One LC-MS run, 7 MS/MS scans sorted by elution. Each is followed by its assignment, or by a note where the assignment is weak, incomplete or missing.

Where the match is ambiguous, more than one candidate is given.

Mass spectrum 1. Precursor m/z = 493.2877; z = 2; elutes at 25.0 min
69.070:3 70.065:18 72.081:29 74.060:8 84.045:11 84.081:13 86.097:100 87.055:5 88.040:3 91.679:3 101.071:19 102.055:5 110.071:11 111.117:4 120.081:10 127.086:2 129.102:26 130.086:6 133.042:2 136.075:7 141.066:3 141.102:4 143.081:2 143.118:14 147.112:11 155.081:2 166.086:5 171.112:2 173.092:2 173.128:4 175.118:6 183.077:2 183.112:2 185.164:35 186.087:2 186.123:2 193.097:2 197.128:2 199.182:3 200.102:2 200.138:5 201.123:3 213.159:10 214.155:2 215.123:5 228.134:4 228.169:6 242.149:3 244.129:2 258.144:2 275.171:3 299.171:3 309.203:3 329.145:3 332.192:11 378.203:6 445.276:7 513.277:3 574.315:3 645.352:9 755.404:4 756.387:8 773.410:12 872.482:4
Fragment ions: 147.112 [y1 +K]; 275.171 [y2 +Q]; 332.192 [y3 +G]; 445.276 [y4 +I]; 574.315 [y5 +E]; 645.352 [y6 +A]; 773.410 [y7 +Q]; 872.482 [y8 +V]; 213.159 [b2 +IV]; 129.102 [y1-H2O]; 130.086 [y1-NH3]; 258.144 [y2-NH3]; 755.404 [y7-H2O]; 756.387 [y7-NH3]; 378.203 [y7-H2O²⁺]; 185.164 [a2]; 143.118 [IG-CO internal]; 171.112 [IG internal]; 186.087 [GQ internal]; 200.102 [QA internal]; 200.138 [VQ-CO internal]; 228.134 [VQ internal]; 299.171 [VQA internal]; 329.145 [QAE internal]; 72.081 [imm V]; 84.045 [imm E-H2O]; 84.081 [imm K-NH3]; 86.097 [imm L/I]; 101.071 [imm Q]; 102.055 [imm E]
Ranked matches: {"IVQAEIGQK": "99%"}
PTMs: none | Mass error: +0.5 ppm | Bond coverage: 8 of 8

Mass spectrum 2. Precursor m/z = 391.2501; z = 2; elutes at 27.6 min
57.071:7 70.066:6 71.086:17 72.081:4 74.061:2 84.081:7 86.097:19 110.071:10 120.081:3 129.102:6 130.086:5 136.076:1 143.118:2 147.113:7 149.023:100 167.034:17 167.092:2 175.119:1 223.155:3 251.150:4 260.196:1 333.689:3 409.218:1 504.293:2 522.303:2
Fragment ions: 147.113 [y1 +K]; 260.196 [y2 +I]; 251.150 [b2 +HL]; 409.218 [b4 +AS]; 522.303 [b5 +L]; 129.102 [y1-H2O]; 130.086 [y1-NH3]; 504.293 [b5-H2O]; 223.155 [a2]; 84.081 [imm K-NH3]; 86.097 [imm L/I]; 110.071 [imm H]
Ranked matches: {"HLASLIK": "75%"}

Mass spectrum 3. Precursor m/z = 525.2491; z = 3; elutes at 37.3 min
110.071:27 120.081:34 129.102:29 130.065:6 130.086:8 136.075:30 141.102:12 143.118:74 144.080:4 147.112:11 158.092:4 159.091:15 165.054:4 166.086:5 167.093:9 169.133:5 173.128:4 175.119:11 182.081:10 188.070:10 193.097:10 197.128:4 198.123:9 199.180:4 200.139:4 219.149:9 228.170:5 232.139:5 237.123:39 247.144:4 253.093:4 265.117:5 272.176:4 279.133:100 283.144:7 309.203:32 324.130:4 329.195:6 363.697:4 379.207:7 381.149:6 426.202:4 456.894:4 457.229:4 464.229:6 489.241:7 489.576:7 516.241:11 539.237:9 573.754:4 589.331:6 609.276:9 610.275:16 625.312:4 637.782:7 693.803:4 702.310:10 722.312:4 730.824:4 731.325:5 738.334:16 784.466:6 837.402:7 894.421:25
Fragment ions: 175.119 [y1 +R]; 232.139 [y2 +G]; 379.207 [y3 +F]; 539.237 [y4 +C[+57.0215]]; 610.275 [y5 +A]; 738.334 [y6 +Q]; 837.402 [y7 +V]; 894.421 [y8 +G]; 516.241 [y9²⁺ +H]; 573.754 [y10²⁺ +D]; 609.276 [y11²⁺ +A]; 702.310 [y12²⁺ +W]; 158.092 [y1-NH3]; 693.803 [y12-NH3²⁺]; 143.118 [a1]; 329.195 [a2]; 324.130 [ADH internal]; 381.149 [ADHG internal]; 110.071 [imm H]; 120.081 [imm F]; 159.091 [imm W]
Ranked matches: {"[+57.0215]-LWADHGVQAC[+57.0215]FGR": "70%"}

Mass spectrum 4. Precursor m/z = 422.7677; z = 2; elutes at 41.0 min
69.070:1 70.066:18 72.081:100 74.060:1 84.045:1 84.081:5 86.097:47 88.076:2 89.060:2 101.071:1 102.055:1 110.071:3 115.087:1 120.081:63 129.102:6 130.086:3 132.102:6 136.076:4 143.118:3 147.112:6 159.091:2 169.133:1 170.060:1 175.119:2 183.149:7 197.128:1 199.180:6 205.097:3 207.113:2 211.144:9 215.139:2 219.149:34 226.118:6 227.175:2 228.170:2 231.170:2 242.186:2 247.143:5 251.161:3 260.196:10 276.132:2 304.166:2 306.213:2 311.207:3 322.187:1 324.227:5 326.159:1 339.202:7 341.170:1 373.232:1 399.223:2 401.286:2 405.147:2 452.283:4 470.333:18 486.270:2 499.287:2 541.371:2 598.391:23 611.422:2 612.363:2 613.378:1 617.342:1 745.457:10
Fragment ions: 147.112 [y1 +K]; 260.196 [y2 +L]; 470.333 [y4 +PL]; 541.371 [y5 +A]; 598.391 [y6 +G]; 745.457 [y7 +F]; 373.232 [y7²⁺]; 247.143 [b2 +VF]; 304.166 [b3 +G]; 129.102 [y1-H2O]; 130.086 [y1-NH3]; 242.186 [y2-H2O]; 219.149 [a2]; 183.149 [PL-CO internal]; 199.180 [LL-CO internal]; 205.097 [FG internal]; 211.144 [PL internal]; 226.118 [GAP internal]; 227.175 [LL internal]; 276.132 [FGA internal]; 324.227 [PLL internal]; 339.202 [GAPL internal]; 70.066 [imm P]; 72.081 [imm V]; 84.081 [imm K-NH3]; 86.097 [imm L/I]; 120.081 [imm F]
Ranked matches: {"VFGAPLLK": "99%"}
PTMs: none | Mass error: -1.2 ppm | Bond coverage: 6 of 7

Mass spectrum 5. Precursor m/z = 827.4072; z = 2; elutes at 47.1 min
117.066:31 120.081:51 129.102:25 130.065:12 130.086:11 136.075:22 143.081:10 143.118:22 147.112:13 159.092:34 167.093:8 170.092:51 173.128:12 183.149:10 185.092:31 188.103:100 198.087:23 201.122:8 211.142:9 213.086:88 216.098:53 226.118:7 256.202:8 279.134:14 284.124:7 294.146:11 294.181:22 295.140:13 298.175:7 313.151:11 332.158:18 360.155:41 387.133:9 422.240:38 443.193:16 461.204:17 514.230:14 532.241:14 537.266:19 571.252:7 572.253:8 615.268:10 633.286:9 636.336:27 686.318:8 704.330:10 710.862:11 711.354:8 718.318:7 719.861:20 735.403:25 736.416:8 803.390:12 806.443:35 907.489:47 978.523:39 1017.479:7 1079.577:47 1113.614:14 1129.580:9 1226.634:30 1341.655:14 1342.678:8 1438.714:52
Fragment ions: 147.112 [y1 +K]; 294.181 [y2 +F]; 422.240 [y4 +GA]; 537.266 [y5 +D]; 636.336 [y6 +V]; 735.403 [y7 +V]; 806.443 [y8 +A]; 907.489 [y9 +T]; 978.523 [y10 +A]; 1079.577 [y11 +T]; 1226.634 [y12 +F]; 1341.655 [y13 +D]; 1438.714 [y14 +P]; 719.861 [y14²⁺]; 216.098 [b2 +[+57.0215]-SA]; 313.151 [b3 +P]; 129.102 [y1-H2O]; 130.086 [y1-NH3]; 710.862 [y14-H2O²⁺]; 711.354 [y14-NH3²⁺]; 198.087 [b2-H2O]; 295.140 [b3-H2O]; 117.066 [a1]; 188.103 [a2]; 185.092 [PD-CO internal]; 213.086 [PD internal]; 284.124 [APD internal]; 360.155 [PDF internal]; 461.204 [PDFT internal]; 532.241 [PDFTA internal]; 633.286 [PDFTAT internal]; 120.081 [imm F]
Ranked matches: {"[+57.0215]-SAPDFTATAVVDGAFK": "60%"}

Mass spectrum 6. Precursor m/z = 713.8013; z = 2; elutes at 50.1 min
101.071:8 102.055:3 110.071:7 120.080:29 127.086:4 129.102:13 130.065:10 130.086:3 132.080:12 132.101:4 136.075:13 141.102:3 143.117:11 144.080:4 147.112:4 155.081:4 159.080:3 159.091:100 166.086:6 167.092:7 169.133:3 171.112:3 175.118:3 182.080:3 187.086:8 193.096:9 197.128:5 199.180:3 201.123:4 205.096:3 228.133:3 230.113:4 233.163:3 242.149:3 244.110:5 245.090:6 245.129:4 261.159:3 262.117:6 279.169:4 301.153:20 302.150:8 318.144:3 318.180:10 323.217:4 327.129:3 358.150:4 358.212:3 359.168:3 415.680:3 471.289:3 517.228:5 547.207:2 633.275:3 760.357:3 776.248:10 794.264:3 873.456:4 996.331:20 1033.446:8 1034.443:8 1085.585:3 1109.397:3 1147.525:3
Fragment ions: 132.101 [y1 +I]; 318.180 [y2 +W]; 318.144 [b2 +[+57.0215]-YP]; 547.207 [b5 +GGD]; 794.264 [b7 +C[+57.0215]S]; 996.331 [b9 +SD]; 193.096 [a1]; 327.129 [PGGD internal]; 136.075 [imm Y]; 159.091 [imm W]
Ranked matches: {"[+57.0215]-YPGGDC[+57.0215]SSDIWI": "50%", "[+57.0215]-YPGGDC[+57.0215]SSDIWL": "25%"}
Leucine and isoleucine cannot be told apart here.

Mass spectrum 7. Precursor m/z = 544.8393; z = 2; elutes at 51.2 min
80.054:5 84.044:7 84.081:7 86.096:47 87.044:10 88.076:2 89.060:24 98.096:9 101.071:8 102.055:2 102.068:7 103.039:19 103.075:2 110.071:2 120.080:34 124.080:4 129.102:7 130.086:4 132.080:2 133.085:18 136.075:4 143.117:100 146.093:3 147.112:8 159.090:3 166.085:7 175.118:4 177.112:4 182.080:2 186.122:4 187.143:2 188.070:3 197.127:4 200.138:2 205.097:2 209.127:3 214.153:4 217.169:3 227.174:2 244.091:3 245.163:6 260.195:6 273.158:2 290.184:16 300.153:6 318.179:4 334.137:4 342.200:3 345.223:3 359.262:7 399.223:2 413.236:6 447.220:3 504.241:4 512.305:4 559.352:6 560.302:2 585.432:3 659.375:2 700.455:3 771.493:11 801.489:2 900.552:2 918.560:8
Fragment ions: 147.112 [y1 +K]; 260.195 [y2 +L]; 359.262 [y3 +V]; 585.432 [y5 +LI]; 700.455 [y6 +D]; 771.493 [y7 +A]; 918.560 [y8 +F]; 318.179 [b2 +[+57.0215]-IF]; 504.241 [b4 +AD]; 129.102 [y1-H2O]; 130.086 [y1-NH3]; 900.552 [y8-H2O]; 143.117 [a1]; 290.184 [a2]; 227.174 [LI internal]; 300.153 [ADL internal]; 334.137 [FAD internal]; 342.200 [DLI internal]; 413.236 [ADLI internal]; 447.220 [FADL internal]; 84.081 [imm K-NH3]; 86.096 [imm L/I]; 120.080 [imm F]
Ranked matches: {"[+57.0215]-IFADLIVLK": "75%"}

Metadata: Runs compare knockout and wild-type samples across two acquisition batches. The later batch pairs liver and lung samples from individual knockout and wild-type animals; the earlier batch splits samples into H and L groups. Recorded for this sample: material: lung. The protease used was trypsin. The peptide ions were fragmented by HCD.